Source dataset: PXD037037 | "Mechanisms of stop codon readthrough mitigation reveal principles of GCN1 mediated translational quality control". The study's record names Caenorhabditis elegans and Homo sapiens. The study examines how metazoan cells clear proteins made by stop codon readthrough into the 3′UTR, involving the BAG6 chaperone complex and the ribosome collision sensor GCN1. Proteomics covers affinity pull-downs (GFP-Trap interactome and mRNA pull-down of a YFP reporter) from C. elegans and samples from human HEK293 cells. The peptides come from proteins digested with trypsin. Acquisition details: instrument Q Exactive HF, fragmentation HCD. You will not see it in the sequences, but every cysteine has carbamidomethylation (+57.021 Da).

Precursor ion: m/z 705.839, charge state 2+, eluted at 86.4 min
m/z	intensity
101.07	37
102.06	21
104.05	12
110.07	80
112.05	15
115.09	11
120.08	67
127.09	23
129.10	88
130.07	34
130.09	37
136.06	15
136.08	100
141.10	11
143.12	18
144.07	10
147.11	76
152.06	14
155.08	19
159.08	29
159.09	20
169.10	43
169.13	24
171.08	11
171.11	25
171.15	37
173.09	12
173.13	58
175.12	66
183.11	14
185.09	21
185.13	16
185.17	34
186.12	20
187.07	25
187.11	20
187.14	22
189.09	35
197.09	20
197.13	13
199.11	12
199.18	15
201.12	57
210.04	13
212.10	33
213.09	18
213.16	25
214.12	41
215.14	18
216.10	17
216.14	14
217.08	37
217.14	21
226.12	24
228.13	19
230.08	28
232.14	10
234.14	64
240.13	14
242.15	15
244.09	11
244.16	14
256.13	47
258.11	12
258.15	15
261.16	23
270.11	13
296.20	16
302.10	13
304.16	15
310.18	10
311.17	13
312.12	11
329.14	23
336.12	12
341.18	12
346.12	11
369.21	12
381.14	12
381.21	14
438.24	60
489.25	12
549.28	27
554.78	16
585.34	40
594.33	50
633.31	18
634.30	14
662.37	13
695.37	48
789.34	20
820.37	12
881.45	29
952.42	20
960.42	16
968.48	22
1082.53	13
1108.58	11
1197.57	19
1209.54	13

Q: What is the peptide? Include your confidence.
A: VNDNSWTGVGFSK
Estimated probability: 99%

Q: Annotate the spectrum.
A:
147.11 y1
234.14 y2
381.21 y3
438.24 y4
594.33 y6
695.37 y7
881.45 y8
968.48 y9
1082.53 y10
1197.57 y11
214.12 b2
329.14 b3
129.10 y1-H2O
130.09 y1-NH3
216.14 y2-H2O
197.09 b2-NH3
312.12 b3-NH3
186.12 a2
240.13 int. TGV-H2O
258.15 int. TGV
120.08 imm F
159.09 imm W

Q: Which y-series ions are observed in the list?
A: y1, y2, y3, y4, y6, y7, y8, y9, y10 and y11.

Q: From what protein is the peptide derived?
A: EGF-like domain-containing protein (C09F9.2, O62055, Caenorhabditis elegans), residues 616 to 628.

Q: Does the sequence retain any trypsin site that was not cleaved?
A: No.

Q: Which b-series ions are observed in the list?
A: b2 and b3.